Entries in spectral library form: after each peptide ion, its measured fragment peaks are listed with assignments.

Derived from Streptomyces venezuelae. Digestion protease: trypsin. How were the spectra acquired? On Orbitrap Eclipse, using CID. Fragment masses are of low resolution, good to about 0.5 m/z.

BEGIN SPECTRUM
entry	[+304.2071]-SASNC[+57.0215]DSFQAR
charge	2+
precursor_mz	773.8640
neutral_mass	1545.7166
   ProductMz    Abundance   Annotation
      608.38          999           y5
      939.50          911           b6
     1386.70          854
      765.17          593 precursor-H2O 2+
     1385.73          576
     1391.72          420
     1390.71          330
     1392.72          217
     1387.66          217
     1155.59          204          y10
     1084.53          132           y9
     1372.74          106          b10
      392.31          104           b1
     1301.71           89           b9
      463.36           83           b2
     1026.55           82           b7
     1173.68           82           b8
     1314.71           80
      741.88           79
      756.11           73
     1242.67           67
     1317.72           62
     1368.69           57
      997.50           53           y8
      664.42           51           b4
      550.38           47           b3
      728.50           42
      824.47           40           b5
      759.08           39
      686.93           38
     1315.72           36
      938.78           36
      883.45           35           y7
     1369.67           35
      513.77           34
      752.89           34
     1374.68           33
     1414.76           32
      521.39           31           y4
      578.37           31       y10 2+
END SPECTRUM
Confidence: 0.99

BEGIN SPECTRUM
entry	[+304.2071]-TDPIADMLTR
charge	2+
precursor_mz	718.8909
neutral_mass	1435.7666
   ProductMz    Abundance   Annotation
      916.61          999           y8
      521.36          799           b2
      917.60          504
      520.36          463           y4
     1281.76          300
     1280.77          162
     1276.70          113
     1282.76          109
     1275.76          104
      709.98           91 precursor-H2O 2+
     1031.65           53           y9
     1277.77           53
     1207.69           50
      696.90           49
     1262.80           45           b9
     1161.69           39           b8
     1048.64           36           b7
      522.05           34
      802.53           33
      406.30           31           b1
      731.51           28           b4
      459.23           26
      659.33           23
      706.50           23           y6
      669.07           22
      618.42           21
      701.10           17
      503.30           16
      625.26           16
      635.40           16
     1132.62           15
      524.81           14
      684.22           13
      789.13           13
      703.46           13
     1264.72           12
      697.93           12
     1244.74           11       b9-H2O
      899.53           11
      601.01           11
END SPECTRUM
Confidence: 0.99

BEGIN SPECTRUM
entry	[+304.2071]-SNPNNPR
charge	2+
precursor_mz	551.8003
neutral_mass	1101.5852
   ProductMz    Abundance   Annotation
      947.58          999
      946.59          712
      831.53          484           b5
      543.11          476 precursor-H2O 2+
      942.53          453
      948.54          289
      941.59          257
      506.37          211           b2
      943.53          172
      597.37          140           y5
      255.18          140       y2-NH3
      717.43          120           b4
      873.53          116
      272.22          106           y2
      392.35           91           b1
      711.39           84           y6
      526.19           71
      798.53           59
      369.21           56       y3-NH3
      975.52           48
      870.50           41
      230.17           39
      534.11           39
      814.54           38       b5-NH3
      974.59           38
      534.87           37
      530.84           37
      416.24           35
      386.27           32           y3
      502.89           32
      976.60           31
      928.56           31           b6
      971.61           30
      929.54           29
      930.51           27
      970.63           27
      513.29           26
      399.06           26
      694.44           26       y6-NH3
      734.46           26
END SPECTRUM
Confidence: 0.99

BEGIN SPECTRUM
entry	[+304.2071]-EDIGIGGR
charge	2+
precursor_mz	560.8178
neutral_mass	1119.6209
   ProductMz    Abundance   Annotation
      572.46          999           y6
      549.33          924           b2
      960.54          586
      959.58          398
      961.55          175
      832.60          132           b5
      551.94          118 precursor-H2O 2+
      687.43           70           y7
      889.55           68           b6
      434.33           67           b1
      719.50           57           b4
      964.64           55
      946.59           53           b7
      888.60           47
      662.41           43           b3
      272.14           42       y3-NH3
      965.59           41
      550.10           33
      459.38           31           y5
      539.78           29
      989.60           28
      988.52           28
      942.53           25
      943.51           24
      548.40           17
      289.21           16           y3
      962.57           14
      232.29           14           y2
      442.31           14       y5-NH3
      452.27           12
      385.28           12
      804.50           11
      987.65           10
END SPECTRUM
Confidence: 0.99

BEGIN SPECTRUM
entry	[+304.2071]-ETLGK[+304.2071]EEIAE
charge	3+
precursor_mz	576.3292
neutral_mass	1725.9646
   ProductMz    Abundance   Annotation
      527.57          999
      755.29          797        b8 2+
      503.85          605
      698.71          243        b7 2+
      790.82          163        b9 2+
      466.20          119
      219.13          109           y2
      540.60           87        y7 2+
      634.14           47        b6 2+
      648.37           47           b3
      569.57           42        b5 2+
      497.87           30
      332.26           24           y3
      521.52           24
      494.40           19
      597.08           16
      649.40           15   b3 isotope
      461.22           12           y4
      746.23           12
      460.08           11
END SPECTRUM
Confidence: 0.99